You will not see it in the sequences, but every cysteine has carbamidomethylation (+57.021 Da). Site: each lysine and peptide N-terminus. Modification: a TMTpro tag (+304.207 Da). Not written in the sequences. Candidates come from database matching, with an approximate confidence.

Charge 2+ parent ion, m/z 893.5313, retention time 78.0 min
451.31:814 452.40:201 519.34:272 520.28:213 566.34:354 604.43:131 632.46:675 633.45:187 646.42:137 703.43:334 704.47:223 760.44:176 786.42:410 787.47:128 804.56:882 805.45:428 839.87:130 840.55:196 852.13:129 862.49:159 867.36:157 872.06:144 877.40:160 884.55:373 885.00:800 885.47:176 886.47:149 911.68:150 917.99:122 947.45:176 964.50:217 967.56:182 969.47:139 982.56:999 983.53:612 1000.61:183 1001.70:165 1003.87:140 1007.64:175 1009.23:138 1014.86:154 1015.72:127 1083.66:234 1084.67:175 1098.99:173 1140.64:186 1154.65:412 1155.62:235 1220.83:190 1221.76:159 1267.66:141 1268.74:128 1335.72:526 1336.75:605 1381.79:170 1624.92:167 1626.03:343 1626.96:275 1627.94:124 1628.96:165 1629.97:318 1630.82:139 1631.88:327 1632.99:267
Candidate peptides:
1. TLIATPVGYDK	very strong, 99%
PTMs: only the fixed ones; Molecular formula: C70[13C]14H138N14[15N]4O23; Error: -3.0 ppm; Intensity explained: 58%; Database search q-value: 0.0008; Specificity: one end was not made by the enzyme; Stretches of unproven order: T1-L2, G8-Y9
Matched peaks:
451.31 814 y_1
452.40 201 y_1+i
519.34 272 b_2
520.28 213 ?
566.34 354 y_2
604.43 131 a_3
632.46 675 b_3
633.45 187 b_3+i
646.42 137 ?
703.43 334 b_4
704.47 223 ?
760.44 176 ?
786.42 410 y_4
787.47 128 y_4+i
804.56 882 b_5
805.45 428 b_5+i
839.87 130 ?
840.55 196 ?
852.13 129 ?
862.49 159 ?
867.36 157 ?
872.06 144 ?
877.40 160 ?
884.55 373 ?
885.00 800 precursor-18^2
885.47 176 y_5
886.47 149 ?
911.68 150 ?
917.99 122 ?
947.45 176 ?
964.50 217 y_6-18
967.56 182 ?
969.47 139 ?
982.56 999 y_6
983.53 612 y_6+i
1000.61 183 b_7
1001.70 165 ?
1003.87 140 ?
1007.64 175 ?
1009.23 138 ?
1014.86 154 ?
1015.72 127 ?
1083.66 234 y_7
1084.67 175 y_7+i
1098.99 173 ?
1140.64 186 ?
1154.65 412 y_8
1155.62 235 y_8+i
1220.83 190 b_9
1221.76 159 b_9+i
1267.66 141 y_9
1268.74 128 y_9+i
1335.72 526 b_10
1336.75 605 ?
1381.79 170 ?
1624.92 167 ?
1626.03 343 ?
1626.96 275 ?
1627.94 124 ?
1628.96 165 ?
1629.97 318 ?
1630.82 139 ?
1631.88 327 ?
1632.99 267 ?

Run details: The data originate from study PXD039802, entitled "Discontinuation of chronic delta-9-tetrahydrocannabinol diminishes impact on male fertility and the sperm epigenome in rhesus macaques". Sample organism: Macaca mulatta. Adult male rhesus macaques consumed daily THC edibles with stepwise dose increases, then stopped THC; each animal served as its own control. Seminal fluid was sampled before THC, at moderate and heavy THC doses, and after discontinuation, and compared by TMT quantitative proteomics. Conditions of this sample: run type: fraction series; material: seminal fluid; mixed conditions: pre-THC, moderate THC, heavy THC and post-discontinuation samples plus pooled reference. The peptides come from proteins digested with trypsin. The instrument used was Orbitrap Fusion. Fragment m/z values are accurate only to about 0.5.